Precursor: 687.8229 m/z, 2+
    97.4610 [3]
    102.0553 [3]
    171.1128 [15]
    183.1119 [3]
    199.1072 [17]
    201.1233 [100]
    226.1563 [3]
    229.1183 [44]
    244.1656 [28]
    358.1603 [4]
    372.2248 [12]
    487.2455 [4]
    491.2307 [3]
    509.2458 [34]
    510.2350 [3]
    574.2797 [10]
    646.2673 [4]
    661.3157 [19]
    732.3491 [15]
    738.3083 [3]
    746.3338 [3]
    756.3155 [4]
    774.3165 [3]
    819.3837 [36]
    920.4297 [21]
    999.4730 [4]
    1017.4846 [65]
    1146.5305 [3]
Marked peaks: 1017.4846 is y9, 509.2458 is y9(2+), 1146.5305 is y10, 229.1183 is b2, 358.1603 is b3, 999.4730 is y9-H2O, 102.0553 is a1, 201.1233 is a2
Best match: EVEEDVLDAAER
Confidence: about even

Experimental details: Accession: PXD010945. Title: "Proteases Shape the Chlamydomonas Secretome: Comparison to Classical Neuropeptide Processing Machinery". The specimen is from Chlamydomonas reinhardtii. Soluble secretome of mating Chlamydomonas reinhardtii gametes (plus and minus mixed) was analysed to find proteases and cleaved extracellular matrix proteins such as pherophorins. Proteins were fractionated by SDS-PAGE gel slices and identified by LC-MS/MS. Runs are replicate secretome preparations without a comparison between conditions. Sample conditions: material: soluble secretome of mating gametes; extract: SDS-PAGE gel slice, tryptic digest. The digestion used trypsin. Instrument | Orbitrap Fusion.